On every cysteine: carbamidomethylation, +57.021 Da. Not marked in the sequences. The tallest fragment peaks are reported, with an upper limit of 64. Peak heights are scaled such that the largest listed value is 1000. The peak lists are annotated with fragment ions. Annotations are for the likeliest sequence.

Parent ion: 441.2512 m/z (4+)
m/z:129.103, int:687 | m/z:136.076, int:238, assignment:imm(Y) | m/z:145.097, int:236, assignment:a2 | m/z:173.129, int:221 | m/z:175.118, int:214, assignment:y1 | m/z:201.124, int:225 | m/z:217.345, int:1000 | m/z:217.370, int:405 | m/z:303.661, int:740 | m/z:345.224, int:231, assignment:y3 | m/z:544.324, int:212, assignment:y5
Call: ATVEKLYGKEVAQAVR [60%]
Neutral mass: 1760.976 Da

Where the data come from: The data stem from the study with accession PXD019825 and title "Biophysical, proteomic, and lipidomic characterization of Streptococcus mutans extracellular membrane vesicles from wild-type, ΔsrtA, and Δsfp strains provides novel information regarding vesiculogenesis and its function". The sample material stems from Streptococcus mutans serotype C. Conditions of this sample: material: cytoplasmic membrane; medium: Terleckyj defined medium; genotype: wild type. Protease: trypsin. MS instrument: Q Exactive HF.